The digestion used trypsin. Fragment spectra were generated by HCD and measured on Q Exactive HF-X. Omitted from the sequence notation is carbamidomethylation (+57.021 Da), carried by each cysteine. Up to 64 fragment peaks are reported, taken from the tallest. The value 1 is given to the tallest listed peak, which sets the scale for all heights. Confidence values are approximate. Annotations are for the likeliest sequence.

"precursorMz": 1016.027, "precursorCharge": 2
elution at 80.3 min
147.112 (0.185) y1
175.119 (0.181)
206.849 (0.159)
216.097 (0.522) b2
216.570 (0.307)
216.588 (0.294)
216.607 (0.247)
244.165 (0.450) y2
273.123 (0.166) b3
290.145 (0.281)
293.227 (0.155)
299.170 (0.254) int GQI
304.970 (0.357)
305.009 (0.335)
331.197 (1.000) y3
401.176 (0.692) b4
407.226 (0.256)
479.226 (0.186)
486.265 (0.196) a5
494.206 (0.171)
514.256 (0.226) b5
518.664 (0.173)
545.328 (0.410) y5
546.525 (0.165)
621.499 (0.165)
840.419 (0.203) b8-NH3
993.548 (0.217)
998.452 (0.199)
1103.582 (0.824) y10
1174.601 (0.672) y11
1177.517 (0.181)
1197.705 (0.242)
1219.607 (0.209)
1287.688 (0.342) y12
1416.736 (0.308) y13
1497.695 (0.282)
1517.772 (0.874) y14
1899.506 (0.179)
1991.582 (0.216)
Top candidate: NTGQITELAGCDLLTISPK (99%)
Molecular formula: C86H147N23O31S
Monoisotopic mass: 2030.0354 Da
Explained intensity: 59%